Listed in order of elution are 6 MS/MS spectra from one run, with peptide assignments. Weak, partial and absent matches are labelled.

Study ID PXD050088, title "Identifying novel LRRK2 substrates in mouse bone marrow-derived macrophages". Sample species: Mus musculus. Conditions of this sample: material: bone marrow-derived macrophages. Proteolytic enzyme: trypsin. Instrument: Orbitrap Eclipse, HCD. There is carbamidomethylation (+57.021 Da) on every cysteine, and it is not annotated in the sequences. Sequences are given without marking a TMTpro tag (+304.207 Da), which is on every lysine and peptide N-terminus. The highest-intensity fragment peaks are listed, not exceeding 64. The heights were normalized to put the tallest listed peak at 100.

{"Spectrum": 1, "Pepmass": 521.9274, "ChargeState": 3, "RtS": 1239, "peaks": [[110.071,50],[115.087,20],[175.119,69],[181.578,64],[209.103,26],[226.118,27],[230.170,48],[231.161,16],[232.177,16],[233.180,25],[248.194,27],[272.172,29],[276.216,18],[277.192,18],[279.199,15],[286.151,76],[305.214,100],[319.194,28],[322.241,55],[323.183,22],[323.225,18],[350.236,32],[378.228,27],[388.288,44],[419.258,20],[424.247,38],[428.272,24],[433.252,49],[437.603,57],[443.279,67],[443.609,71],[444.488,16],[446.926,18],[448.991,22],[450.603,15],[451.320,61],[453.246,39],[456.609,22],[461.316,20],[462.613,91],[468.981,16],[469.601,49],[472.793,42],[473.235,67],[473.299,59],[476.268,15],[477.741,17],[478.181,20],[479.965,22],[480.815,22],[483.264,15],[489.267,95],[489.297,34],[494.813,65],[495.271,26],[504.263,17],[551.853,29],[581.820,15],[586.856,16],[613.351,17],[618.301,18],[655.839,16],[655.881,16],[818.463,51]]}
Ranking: none found
Neutral mass: 1562.760 Da

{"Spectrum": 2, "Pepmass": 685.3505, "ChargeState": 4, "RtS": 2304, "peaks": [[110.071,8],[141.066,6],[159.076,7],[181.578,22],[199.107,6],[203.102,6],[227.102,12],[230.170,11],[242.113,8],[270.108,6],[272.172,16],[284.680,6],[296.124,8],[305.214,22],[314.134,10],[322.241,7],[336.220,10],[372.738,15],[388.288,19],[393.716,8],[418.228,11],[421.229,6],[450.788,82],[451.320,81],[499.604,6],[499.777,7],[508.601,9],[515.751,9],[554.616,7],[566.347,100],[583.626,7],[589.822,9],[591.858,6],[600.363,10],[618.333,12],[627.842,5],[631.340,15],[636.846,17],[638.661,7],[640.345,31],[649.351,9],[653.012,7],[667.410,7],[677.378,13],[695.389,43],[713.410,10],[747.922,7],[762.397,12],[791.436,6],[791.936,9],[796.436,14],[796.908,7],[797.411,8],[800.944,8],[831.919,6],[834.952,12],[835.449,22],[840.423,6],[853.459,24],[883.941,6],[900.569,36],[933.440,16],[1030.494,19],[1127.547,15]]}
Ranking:
1. RSRLT[+79.9663]PTTPESSSTGTEDK [70%]
2. RS[+79.9663]RLTPTTPESSSTGTEDK [20%]
Protein match: Sequestosome-1 (Sqstm1, Q64337); Neutral mass: 2737.373 Da
Annotated peaks (top candidate): 141.066 is TG-H2O internal; 159.076 is TG internal; 199.107 is PT internal; 203.102 is TT internal; 227.102 is PE internal; 296.124 is PES-H2O internal; 305.214 is tag ion; 314.134 is PES internal; 418.228 is y5-H2O++; 450.788 is b5-H3PO4++; 451.320 is y1; 499.777 is b5++; 508.601 is b10+++; 566.347 is y2; 589.822 is b7-H2O++; 600.363 is b8-H3PO4++; 640.345 is b8-H2O++; 649.351 is b8++; 677.378 is y3-H2O; 695.389 is y3; 713.410 is b10-H3PO4++; 762.397 is b10++; 796.436 is y4; 796.908 is b11-H2O++; 797.411 is b11-H2O++ iso1; 835.449 is y5-H2O; 840.423 is b12-H2O++; 853.459 is y5; 883.941 is b13-H2O++; 900.569 is b5-H3PO4

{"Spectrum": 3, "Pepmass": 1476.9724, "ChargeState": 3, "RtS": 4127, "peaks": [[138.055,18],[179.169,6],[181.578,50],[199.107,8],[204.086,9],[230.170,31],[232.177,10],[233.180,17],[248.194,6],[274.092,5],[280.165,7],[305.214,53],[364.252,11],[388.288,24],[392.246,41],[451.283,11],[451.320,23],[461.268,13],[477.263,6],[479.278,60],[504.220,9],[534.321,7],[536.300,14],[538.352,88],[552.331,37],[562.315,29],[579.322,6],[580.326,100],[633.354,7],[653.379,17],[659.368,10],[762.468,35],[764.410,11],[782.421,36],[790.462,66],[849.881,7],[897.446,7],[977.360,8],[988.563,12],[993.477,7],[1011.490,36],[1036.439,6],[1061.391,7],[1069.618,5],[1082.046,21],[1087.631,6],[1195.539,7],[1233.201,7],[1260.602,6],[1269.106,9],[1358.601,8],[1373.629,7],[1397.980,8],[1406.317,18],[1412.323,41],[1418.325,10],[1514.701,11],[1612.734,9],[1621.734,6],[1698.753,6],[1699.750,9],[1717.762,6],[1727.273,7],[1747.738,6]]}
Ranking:
1. SSTPLPTVS[+79.9663]SSAENTRQNGSNDSDRYS[+79.9663]DNDEDSK [25%]
2. SSTPLPTVSS[+79.9663]SAENTRQNGSNDSDRYS[+79.9663]DNDEDSK [20%]
3. SSTPLPTVSSS[+79.9663]AENTRQNGSNDSDRYS[+79.9663]DNDEDSK [10%]
4. SSTPLPTVSSSAENTRQNGSNDS[+79.9663]DRYS[+79.9663]DNDEDSK [5%]
Neutral mass: 4427.895 Da
Annotated peaks (top candidate): 199.107 is TP internal; 305.214 is tag ion; 364.252 is a1; 392.246 is b1; 451.283 is a2; 451.320 is y1; 461.268 is b2-H2O; 479.278 is b2; 538.352 is y2; 552.331 is a3; 562.315 is b3-H2O; 580.326 is b3; 653.379 is y3; 659.368 is b4-H2O; 762.468 is a5; 764.410 is y4-H2O; 782.421 is y4; 790.462 is b5; 897.446 is y5; 988.563 is b7; 993.477 is y6-H2O; 1011.490 is y6; 1069.618 is b8-H2O; 1087.631 is b8; 1195.539 is y8-H3PO4; 1358.601 is y9-H3PO4; 1514.701 is y10-H3PO4; 1717.762 is b29-H3PO4++

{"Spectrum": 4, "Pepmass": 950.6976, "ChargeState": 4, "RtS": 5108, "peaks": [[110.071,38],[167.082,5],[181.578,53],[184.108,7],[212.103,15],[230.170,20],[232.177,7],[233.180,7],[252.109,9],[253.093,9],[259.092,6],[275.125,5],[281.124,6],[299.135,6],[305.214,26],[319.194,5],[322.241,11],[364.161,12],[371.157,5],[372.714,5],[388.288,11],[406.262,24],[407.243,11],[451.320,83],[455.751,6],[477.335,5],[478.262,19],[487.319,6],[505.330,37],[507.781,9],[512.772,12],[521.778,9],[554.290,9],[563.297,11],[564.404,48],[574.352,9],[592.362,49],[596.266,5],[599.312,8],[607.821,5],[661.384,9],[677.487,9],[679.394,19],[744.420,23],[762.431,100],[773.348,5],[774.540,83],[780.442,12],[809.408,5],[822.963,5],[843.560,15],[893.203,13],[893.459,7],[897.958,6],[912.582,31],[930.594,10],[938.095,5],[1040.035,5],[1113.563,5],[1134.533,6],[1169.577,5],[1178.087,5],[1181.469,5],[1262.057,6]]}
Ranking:
1. TVSSTPNS[+79.9663]TAEEEAHDLTEHHNSS[+79.9663]PLLK [45%]
2. TVSSTPNST[+79.9663]AEEEAHDLTEHHNSS[+79.9663]PLLK [20%]
3. TVSSTPNSTAEEEAHDLT[+79.9663]EHHNSS[+79.9663]PLLK [15%]
Neutral mass: 3798.761 Da
Annotated peaks (top candidate): 110.071 is H immonium; 184.108 is PN-CO internal; 212.103 is PN internal; 252.109 is HN internal; 253.093 is HD internal; 259.092 is EE internal; 275.125 is HH internal; 305.214 is tag ion; 406.262 is b1; 451.320 is y1; 477.335 is a2; 487.319 is b2-H2O; 505.330 is b2; 563.297 is y7-NH3++; 564.404 is y2; 574.352 is b3-H2O; 592.362 is b3; 661.384 is b4-H2O; 677.487 is y3; 679.394 is b4; 762.431 is b5-H2O; 774.540 is y4; 780.442 is b5; 843.560 is y5-H3PO4; 930.594 is y6-H3PO4

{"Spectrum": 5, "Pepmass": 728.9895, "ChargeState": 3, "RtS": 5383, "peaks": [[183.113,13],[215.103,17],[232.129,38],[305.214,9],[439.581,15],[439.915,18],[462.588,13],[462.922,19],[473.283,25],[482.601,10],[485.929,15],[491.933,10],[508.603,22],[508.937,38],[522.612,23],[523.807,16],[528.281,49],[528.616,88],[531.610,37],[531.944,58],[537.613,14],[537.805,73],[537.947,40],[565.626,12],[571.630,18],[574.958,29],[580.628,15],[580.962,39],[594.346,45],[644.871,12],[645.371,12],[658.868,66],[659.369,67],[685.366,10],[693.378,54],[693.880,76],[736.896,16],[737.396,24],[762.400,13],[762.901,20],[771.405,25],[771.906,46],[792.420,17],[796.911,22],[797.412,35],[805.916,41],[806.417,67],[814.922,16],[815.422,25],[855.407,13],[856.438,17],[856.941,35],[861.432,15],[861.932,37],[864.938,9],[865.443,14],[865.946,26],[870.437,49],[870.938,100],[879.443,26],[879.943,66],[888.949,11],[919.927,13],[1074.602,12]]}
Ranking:
1. FRISHELES[+79.9663]SSS[+79.9663]EVN [45%]
2. FRISHELES[+79.9663]SS[+79.9663]SEVN [45%]
Protein match: Osteopontin (Spp1, P10923); Neutral mass: 2183.947 Da
Annotated peaks (top candidate): 215.103 is y2-NH3; 232.129 is y2; 305.214 is tag ion; 473.283 is b5++; 537.805 is b6++; 594.346 is b7++; 658.868 is b8++; 659.369 is b8++ iso1; 693.378 is b9-H3PO4++; 693.880 is b9-H3PO4++ iso1; 736.896 is b10-H3PO4++; 737.396 is b10-H3PO4++ iso1; 1074.602 is b6

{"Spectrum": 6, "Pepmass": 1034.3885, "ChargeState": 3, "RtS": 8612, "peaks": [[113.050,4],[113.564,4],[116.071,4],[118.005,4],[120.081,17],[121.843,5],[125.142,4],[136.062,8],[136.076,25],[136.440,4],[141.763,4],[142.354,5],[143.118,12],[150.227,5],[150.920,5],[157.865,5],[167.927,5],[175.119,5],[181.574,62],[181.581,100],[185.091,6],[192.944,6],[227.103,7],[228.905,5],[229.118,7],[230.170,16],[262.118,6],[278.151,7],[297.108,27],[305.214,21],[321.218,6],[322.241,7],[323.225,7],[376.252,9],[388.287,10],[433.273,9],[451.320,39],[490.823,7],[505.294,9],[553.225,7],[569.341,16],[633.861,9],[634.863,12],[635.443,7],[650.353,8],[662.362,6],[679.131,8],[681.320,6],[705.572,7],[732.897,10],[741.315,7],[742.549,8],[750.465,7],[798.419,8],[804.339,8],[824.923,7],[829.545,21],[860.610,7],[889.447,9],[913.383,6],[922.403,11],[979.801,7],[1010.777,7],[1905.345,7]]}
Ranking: no peptide assigned
Neutral mass: 3100.144 Da